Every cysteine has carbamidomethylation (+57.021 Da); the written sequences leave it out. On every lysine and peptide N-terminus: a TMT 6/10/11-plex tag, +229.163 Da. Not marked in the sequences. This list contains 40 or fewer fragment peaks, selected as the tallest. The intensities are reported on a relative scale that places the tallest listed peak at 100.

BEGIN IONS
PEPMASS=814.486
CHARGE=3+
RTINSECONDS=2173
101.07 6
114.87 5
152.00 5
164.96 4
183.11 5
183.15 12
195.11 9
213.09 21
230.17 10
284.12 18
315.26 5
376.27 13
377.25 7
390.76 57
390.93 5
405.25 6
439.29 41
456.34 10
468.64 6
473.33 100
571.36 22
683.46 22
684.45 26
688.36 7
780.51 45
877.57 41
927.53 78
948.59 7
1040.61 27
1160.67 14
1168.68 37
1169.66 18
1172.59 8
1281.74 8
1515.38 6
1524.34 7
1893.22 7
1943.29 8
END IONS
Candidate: LLDLENIQIPDAPPPIPK
Estimated probability: 0.99
Modifications: only the fixed ones | Molecular formula: C108[13C]8H191N23[15N]2O31 | Theoretical neutral mass: 2440.4347 Da | Order taken from the database: L1-L2, E5-N6, P10-D11, P15-I16
Ions assigned: 101.07 -> imm. Q; 195.11 -> internal-PP; 213.09 -> internal-PD; 230.17 -> whole tag; 284.12 -> internal-PDA; 315.26 -> a1; 376.27 -> y1; 390.76 -> y5++; 405.25 -> internal-PPPI; 439.29 -> y6++; 456.34 -> b2; 473.33 -> y2; 571.36 -> b3; 683.46 -> y4; 684.45 -> b4; 780.51 -> y5; 877.57 -> y6; 927.53 -> b6; 948.59 -> y7; 1040.61 -> b7; 1160.67 -> y9; 1168.68 -> b8; 1281.74 -> b9

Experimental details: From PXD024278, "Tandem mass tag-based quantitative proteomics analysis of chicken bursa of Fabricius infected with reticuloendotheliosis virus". The sample is from Gallus gallus. Sample conditions: strain: specific-pathogen-free chicken; material: bursa of Fabricius; fraction: 5. Digestion: trypsin. Acquired on Q Exactive Plus with HCD.